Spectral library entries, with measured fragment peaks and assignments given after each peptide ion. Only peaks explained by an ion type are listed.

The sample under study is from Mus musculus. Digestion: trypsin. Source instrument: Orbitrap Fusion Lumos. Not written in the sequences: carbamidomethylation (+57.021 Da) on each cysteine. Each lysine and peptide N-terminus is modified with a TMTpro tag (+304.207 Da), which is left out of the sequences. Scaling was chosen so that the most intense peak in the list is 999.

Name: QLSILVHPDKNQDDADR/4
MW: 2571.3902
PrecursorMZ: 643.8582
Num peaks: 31
101.071 36 Q immonium
110.072 999 H immonium
112.088 25 R-NH3 immonium
158.093 40 y1-NH3
175.120 329 y1
209.140 33 int. VH-CO
235.120 42 int. HP
237.137 46 int. VH
305.217 69 intact tag
350.221 23 int. LVH
361.185 201 y3
433.275 188 b1
476.213 153 y4
493.250 32 y10^3
546.360 147 b2
591.238 34 y5
605.401 27 a3
615.382 192 b3-H2O
690.842 59 y9^2
718.487 80 a4
719.304 29 y6
728.467 103 b4-H2O
730.854 39 y10-NH3^2
739.368 498 y10^2
746.477 495 b4
807.898 82 y11^2
833.340 43 y7
859.562 381 b5
887.495 21 int. PDKNQ
958.630 179 b6
1477.724 53 y10
Probability correct: 99%

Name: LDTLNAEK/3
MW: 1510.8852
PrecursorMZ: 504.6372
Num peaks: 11
102.055 155 E immonium
305.216 359 intact tag
418.298 267 b1
451.322 972 y1
533.327 670 b2
580.364 310 y2
606.386 211 a3
616.364 323 b3-H2O
634.376 999 b3
651.407 193 y3
747.463 198 b4
Probability correct: 99%

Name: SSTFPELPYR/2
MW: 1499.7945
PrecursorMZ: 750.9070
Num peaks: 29
102.055 81 E immonium
112.087 77 R-NH3 immonium
120.081 194 F immonium
136.076 307 Y immonium
158.093 99 y1-NH3
175.120 595 y1
305.216 234 intact tag
321.158 175 y2-NH3
340.188 181 int. PEL
364.253 61 a1
392.246 224 b1
418.211 651 y3-NH3
435.238 438 y3
479.282 95 b2
531.297 162 y4-NH3
548.322 999 y4
552.333 66 a3
580.330 322 b3
699.403 208 a4
709.386 123 b4-H2O
727.397 602 b4
757.389 207 y6-NH3
774.418 417 y6
921.489 220 y7
925.500 96 a6
953.494 416 b6
1022.531 132 y8
1066.574 112 b7
1109.567 188 y9
Probability correct: 99%

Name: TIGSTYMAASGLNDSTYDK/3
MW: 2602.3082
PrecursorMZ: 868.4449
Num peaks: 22
104.054 302 M immonium
136.076 999 Y immonium
230.078 97 int. ND
305.215 222 intact tag
406.265 142 b1
451.320 491 y1
519.346 106 b2
566.348 491 y2
576.370 151 b3
645.393 77 b4-H2O
663.402 180 b4
729.414 387 y3
746.436 553 b5-H2O
764.449 653 b5
830.470 189 y4
899.517 154 a6
909.508 147 b6-H2O
917.487 170 y5
927.511 857 b6
1058.545 163 b7
1129.586 265 b8
1146.563 140 y7
Probability correct: 99%

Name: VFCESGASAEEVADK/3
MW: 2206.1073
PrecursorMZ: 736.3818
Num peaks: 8
259.093 219 int. EE
404.284 385 b1
451.320 999 y1
551.352 285 b2
566.347 466 y2
637.390 561 y3
711.380 194 b3
840.430 293 b4
Probability correct: 99%

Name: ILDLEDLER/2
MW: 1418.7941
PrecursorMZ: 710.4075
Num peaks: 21
102.056 69 E immonium
112.087 62 R-NH3 immonium
175.120 835 y1
201.125 73 int. LD-CO
229.120 98 int. LD
243.135 105 int. LE
287.136 86 y2-NH3
305.215 178 intact tag
358.163 183 int. DLE
390.307 129 a1
417.246 897 y3
418.301 232 b1
471.245 80 int. LDLE
531.385 97 b2
532.273 154 y4
646.414 368 b3
759.489 106 b4
774.403 999 y6
889.432 117 y7
1002.517 189 y8
1003.566 211 b6
Probability correct: 99%